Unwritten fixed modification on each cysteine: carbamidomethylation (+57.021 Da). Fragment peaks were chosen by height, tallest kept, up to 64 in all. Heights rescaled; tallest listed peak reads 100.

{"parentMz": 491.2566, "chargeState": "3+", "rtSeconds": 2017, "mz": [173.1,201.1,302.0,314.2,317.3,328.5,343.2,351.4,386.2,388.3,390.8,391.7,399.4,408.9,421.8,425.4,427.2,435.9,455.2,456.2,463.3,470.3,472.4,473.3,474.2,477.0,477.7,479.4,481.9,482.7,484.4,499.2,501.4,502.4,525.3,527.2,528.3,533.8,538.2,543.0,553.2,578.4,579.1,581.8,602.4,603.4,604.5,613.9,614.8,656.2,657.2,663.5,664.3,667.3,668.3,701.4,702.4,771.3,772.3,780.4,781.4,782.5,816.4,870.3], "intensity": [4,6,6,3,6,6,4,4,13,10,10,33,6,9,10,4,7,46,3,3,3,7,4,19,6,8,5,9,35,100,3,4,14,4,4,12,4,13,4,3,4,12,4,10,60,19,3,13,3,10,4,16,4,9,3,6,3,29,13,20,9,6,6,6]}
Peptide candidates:
1. HFNAGEDVTLAAVK (confident)
Mass error: +0.9 ppm | Source protein: Large ribosomal subunit protein uL15/eL18 domain-containing protein (CHLRE_14g612450v5, A0A2K3CXF2) | Position in protein: 120-133 | Taxon: Chlamydomonas reinhardtii | Stretches of unproven order: H1-A4
Annotated peaks:
317.3,y3
388.3,y4
501.4,y5
602.4,y6
701.4,y7
351.4,y7^2
816.4,y8
408.9,y8^2
473.3,y9^2
470.3,b4
527.2,b5
656.2,b6
771.3,b7
386.2,b7^2
870.3,b8
435.9,b8^2
578.4,b11^2
613.9,b12^2
663.5,b13^2
533.8,b10-H2O^2
502.4,y5 iso1
603.4,y6 iso1
657.2,b6 iso1
702.4,y7 iso1
772.3,b7 iso1

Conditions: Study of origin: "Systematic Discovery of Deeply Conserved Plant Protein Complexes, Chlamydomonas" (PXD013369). Origin (species): Chlamydomonas reinhardtii. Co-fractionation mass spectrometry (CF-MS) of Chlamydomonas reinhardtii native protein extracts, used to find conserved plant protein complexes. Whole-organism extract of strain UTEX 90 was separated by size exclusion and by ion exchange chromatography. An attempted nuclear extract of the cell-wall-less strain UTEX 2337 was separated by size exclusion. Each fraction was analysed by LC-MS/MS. Sample details: run type: fraction series; material: whole cells; fraction: 50. Digestion enzyme: trypsin. The fragmentation method was CID. MS2 resolution: low (0.5 m/z tolerance).